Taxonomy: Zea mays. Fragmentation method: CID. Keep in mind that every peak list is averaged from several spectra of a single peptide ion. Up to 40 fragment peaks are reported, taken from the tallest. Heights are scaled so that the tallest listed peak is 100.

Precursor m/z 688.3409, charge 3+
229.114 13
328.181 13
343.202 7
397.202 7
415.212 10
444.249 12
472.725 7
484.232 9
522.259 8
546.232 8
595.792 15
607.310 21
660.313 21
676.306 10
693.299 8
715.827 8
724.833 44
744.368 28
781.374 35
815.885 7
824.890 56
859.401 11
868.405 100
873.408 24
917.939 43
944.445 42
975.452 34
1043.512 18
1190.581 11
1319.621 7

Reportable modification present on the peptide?
No.

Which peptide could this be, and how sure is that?
LDVSSLEEFVAEHYTAPR
Certainty: 99%

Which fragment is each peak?
b_2	229.114
b_3	328.181
y_3	343.202
b_4-H2O	397.202
b_4	415.212
y_4	444.249
y_8++	472.725
b_5-H2O	484.232
y_9++	522.259
y_10++	595.792
y_5	607.310
y_11++	660.313
y_12-H2O++	715.827
y_12++	724.833
b_7	744.368
y_13++	781.374
y_14-H2O++	815.885
y_14++	824.890
y_15-H2O++	859.401
y_15++	868.405
b_8	873.408
y_16++	917.939
y_8	944.445
y_17++	975.452
y_9	1043.512
b_11	1190.581
b_12	1319.621

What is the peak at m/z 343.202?
The peak at m/z 343.202 belongs to y_3, i.e. the last 3 residues (APR), charge 1+.

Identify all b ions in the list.
b2, b3, b4, b7, b8, b11 and b12.